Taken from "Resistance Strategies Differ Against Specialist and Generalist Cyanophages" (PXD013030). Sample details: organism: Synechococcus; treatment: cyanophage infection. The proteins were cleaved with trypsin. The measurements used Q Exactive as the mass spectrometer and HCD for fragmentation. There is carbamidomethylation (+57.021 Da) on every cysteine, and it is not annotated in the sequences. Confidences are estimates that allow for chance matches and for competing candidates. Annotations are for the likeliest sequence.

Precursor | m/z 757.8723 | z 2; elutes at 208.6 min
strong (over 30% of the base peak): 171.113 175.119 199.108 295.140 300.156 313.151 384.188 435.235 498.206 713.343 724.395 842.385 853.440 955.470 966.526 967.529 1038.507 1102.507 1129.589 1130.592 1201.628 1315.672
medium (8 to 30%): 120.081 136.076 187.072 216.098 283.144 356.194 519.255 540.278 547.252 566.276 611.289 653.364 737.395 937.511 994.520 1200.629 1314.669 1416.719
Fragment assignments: imm(F) = 120.081; imm(Y) = 136.076; y1 = 175.119; b2 = 187.072; b3 = 300.156; y3 = 435.235; y4 = 566.276; y5 = 713.343; y6 = 842.385; y7 = 955.470; y8-CH4SO = 1038.507; y8 = 1102.507
Best candidate: DALIM[+15.9949]LEFMPYR (confidence 99%)
Calculated monoisotopic mass: 1513.7309 Da | Cleavages seen: 9 of 11 | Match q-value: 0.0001